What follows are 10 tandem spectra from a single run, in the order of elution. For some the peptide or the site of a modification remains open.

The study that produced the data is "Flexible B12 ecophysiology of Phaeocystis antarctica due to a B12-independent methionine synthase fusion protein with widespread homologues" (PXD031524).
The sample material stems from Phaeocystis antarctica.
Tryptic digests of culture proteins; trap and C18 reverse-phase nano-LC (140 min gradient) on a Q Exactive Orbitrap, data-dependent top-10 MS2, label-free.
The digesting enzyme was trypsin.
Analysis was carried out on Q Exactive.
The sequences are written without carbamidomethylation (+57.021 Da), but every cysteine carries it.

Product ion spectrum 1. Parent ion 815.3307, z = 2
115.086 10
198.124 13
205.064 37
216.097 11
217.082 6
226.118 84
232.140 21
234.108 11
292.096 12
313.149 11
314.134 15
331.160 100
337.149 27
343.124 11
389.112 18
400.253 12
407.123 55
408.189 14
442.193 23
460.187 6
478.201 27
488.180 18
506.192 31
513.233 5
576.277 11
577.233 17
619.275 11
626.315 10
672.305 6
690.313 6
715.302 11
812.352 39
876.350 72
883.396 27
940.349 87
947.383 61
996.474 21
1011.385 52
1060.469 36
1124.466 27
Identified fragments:
b2 205.064
y2 232.140
b3 292.096
b4-CH4SO 343.124
b4-H2O 389.112
b4 407.123
b5-CH4SO 442.193
b5-H2O 488.180
b5 506.192
b6 619.275
b7-CH4SO 626.315
b7-H2O 672.305
b7 690.313
y8 940.349
y9 1011.385
y10 1124.466
Shortlist: {"M(+15.99)GSDVIAPSDM(+31.99)MDGR": "70%", "M(+15.99)GSDVIAPSDMM(+31.99)DGR": "15%"}
These differ only in where the modification sits.
Measured neutral mass: 1628.647 Da

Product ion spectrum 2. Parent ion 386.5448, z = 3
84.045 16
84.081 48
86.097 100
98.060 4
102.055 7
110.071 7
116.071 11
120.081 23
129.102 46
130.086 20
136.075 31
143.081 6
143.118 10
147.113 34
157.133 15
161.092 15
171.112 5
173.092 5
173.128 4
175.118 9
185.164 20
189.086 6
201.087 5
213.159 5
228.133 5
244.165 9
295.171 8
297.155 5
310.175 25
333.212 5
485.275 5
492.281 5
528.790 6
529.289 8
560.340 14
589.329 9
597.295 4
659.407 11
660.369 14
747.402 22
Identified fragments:
imm(K-NH3) 84.081
imm(L/I) 86.097
imm(F) 120.081
y1-H2O 129.102
y1-NH3 130.086
imm(Y) 136.075
y1 147.113
a2 161.092
b2 189.086
IN internal 228.133
y2 310.175
y7²⁺ 485.275
y8²⁺ 528.790
Shortlist: {"TSFK(+42.05)INDYK": "85%"}
Modified residues: trimethylation on K4 | Matched intensity: 60% | Measured neutral mass: 1156.613 Da

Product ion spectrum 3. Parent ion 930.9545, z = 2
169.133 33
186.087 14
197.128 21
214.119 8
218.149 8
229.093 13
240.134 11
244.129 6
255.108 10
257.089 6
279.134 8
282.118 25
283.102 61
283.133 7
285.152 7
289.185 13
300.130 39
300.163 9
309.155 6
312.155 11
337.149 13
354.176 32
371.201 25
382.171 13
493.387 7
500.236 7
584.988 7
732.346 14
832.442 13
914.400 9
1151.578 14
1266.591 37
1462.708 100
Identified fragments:
VP-CO internal 169.133
b2 186.087
VP internal 197.128
GGV internal 214.119
y2 218.149
NGG internal 229.093
b4-H2O 282.118
b4-NH3 283.102
y3 289.185
b4 300.130
PVD internal 312.155
b5-NH3 382.171
PVDTS internal 500.236
y8 832.442
y12 1266.591
y14 1462.708
Shortlist: {"ANGGVPVDTSMTAEQ(+0.98)LAAK": "80%"}
Measured neutral mass: 1859.894 Da

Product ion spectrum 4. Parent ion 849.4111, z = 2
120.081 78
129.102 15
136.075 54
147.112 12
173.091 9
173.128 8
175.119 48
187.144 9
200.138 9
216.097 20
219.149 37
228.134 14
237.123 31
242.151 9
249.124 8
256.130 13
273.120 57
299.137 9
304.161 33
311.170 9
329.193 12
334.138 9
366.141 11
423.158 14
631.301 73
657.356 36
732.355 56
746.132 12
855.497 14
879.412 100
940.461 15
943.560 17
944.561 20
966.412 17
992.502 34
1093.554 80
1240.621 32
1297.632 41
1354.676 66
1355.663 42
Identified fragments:
imm(F) 120.081
y1 175.119
b2 216.097
FT internal 249.124
b3 273.120
y2 304.161
y5 631.301
y6 732.355
y7 879.412
y8 992.502
y9 1093.554
y10 1240.621
y11 1297.632
y12 1354.676
Shortlist: {"TNGAGGFTLFTPSE(+14.02)ER": "80%", "TNGAGGFTLFTPSEE(+14.02)R": "5%"}
These differ only in where the modification sits.
Measured neutral mass: 1696.808 Da

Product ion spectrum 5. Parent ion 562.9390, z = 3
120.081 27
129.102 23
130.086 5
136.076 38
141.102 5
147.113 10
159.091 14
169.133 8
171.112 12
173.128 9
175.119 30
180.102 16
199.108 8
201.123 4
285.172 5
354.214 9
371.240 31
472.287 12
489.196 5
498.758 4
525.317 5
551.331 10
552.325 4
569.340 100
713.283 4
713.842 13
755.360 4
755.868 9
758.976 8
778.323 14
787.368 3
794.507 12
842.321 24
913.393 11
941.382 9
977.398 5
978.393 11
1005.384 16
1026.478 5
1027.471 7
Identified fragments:
imm(Y) 136.076
PT-CO internal 171.112
SI-CO internal 173.128
y1 175.119
PT internal 199.108
SI internal 201.123
y5²⁺ 285.172
y3-NH3 354.214
y3 371.240
y4 472.287
y8²⁺ 498.758
y5-H2O 551.331
y5 569.340
y12²⁺ 713.842
y13-CH4SO²⁺ 755.360
b7-CH4SO 778.323
y13²⁺ 787.368
b7 842.321
b8-CH4SO 941.382
b8 1005.384
Shortlist: {"LM(+15.99)DSIDEYIPTPVR plus a sodium ion in place of a proton (+21.982 Da), site not determined": "90%"}
Measured neutral mass: 1685.795 Da

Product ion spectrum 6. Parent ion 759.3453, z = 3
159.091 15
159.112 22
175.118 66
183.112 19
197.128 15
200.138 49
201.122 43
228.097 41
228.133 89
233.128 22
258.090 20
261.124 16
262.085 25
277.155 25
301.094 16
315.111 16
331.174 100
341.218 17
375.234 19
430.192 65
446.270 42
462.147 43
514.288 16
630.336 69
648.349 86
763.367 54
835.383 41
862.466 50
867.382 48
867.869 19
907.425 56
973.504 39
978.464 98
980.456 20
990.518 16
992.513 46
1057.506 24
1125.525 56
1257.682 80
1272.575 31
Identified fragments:
imm(W) 159.091
y1 175.118
PCG internal 315.111
INL internal 341.218
y3 375.234
b4 430.192
y4 446.270
PCGM(+15.99) internal 462.147
y7 907.425
y8 978.464
y9 1125.525
Shortlist: {"SDINLPCGM(+15.99)FFAQDW(+31.99)ASLR": "35%"}
Measured neutral mass: 2275.014 Da

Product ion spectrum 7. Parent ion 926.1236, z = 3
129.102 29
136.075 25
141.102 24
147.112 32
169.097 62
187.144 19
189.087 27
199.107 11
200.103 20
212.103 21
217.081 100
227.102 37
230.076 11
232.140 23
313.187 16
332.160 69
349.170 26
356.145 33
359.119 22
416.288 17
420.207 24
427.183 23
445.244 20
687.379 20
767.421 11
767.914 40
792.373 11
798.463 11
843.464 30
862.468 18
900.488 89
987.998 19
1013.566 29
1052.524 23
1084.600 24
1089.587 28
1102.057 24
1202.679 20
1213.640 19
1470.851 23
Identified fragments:
y2 232.140
PEE internal 356.145
PEEA internal 427.183
y6 687.379
b7 792.373
y8 843.464
y9 900.488
y10 1013.566
y11 1084.600
y12 1213.640
Shortlist: {"IFM(+15.99)GNVNPNAFNPEEALGGVNIVEGR with an M+2 precursor": "75%", "IFM(+15.99)GNVNPN(+0.98)AFNPEEALGGVNIVEGR with an M+1 precursor": "5%", "IFM(+15.99)GNVNPNAFN(+0.98)PEEALGGVNIVEGR with an M+1 precursor": "5%"}
Either deamidation, or the instrument picked a heavier isotope.
Measured neutral mass: 2775.349 Da (M+2 peak)

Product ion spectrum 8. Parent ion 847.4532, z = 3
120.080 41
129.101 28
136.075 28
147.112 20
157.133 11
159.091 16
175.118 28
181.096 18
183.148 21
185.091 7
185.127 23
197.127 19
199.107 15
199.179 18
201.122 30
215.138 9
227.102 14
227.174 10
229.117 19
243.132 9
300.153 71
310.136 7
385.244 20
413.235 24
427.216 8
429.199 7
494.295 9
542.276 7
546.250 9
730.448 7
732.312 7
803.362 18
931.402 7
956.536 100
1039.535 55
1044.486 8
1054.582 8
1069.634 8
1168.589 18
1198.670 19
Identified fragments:
y1 175.118
PTVE internal 427.216
y6 730.448
b7 732.312
b8 803.362
b9 931.402
y8 956.536
b10 1044.486
y9 1069.634
y10 1198.670
Shortlist: {"AAEEAM(+15.99)LAQLPTVELPETLLVER with an M+1 precursor": "90%"}
Modified residues: oxidation on M6 | Matched intensity: 26% | Measured neutral mass: 2539.338 Da (M+1 peak)

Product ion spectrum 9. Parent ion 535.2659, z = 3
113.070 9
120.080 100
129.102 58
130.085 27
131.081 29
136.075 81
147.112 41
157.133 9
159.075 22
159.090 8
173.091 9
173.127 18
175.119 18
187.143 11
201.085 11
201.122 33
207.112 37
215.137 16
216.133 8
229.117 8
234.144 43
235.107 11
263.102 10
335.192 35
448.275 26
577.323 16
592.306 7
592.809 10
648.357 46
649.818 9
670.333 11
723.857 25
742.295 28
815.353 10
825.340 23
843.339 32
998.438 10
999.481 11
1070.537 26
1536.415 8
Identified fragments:
imm(F) 120.080
y1-H2O 129.102
y1-NH3 130.085
a2 131.081
y1 147.112
b2 159.075
AE-CO internal 173.091
TL-CO internal 187.143
AE internal 201.085
DI-CO internal 201.122
TL internal 215.137
y2-H2O 216.133
DI internal 229.117
y2 234.144
FD-CO internal 235.107
FD internal 263.102
y3 335.192
y4 448.275
y5 577.323
y11²⁺ 592.306
y11²⁺ 13C 592.809
y6 648.357
y12²⁺ 649.818
b7 742.295
a8 815.353
b8-H2O 825.340
b8 843.339
y9 999.481
y10 1070.537
Shortlist: {"GTFDIADTLAEITSK and a sodium ion in place of a proton (+21.982 Da), position not fixed by the fragments": "90%"}
Measured neutral mass: 1602.776 Da

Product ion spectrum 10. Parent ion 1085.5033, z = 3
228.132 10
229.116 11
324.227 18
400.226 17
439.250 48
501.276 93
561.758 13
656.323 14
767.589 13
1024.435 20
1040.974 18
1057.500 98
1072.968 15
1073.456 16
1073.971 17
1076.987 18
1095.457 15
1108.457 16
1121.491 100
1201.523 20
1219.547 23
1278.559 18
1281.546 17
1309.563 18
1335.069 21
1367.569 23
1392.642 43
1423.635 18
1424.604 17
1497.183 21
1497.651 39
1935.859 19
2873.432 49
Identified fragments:
AGV internal 228.132
PLL internal 324.227
y3 400.226
PLLD internal 439.250
y4 501.276
y8 1024.435
y9-CH4SO 1057.500
y19²⁺ 1072.968
y9 1121.491
y21²⁺ 1201.523
y23²⁺ 1309.563
y25²⁺ 1423.635
Shortlist: {"VVPLLDTDWAGVEPGNYGIDPFNM(+15.99)DTPQR, carrying a sodium ion in place of a proton (+21.982 Da) at an undetermined site": "40%"}
Measured neutral mass: 3253.488 Da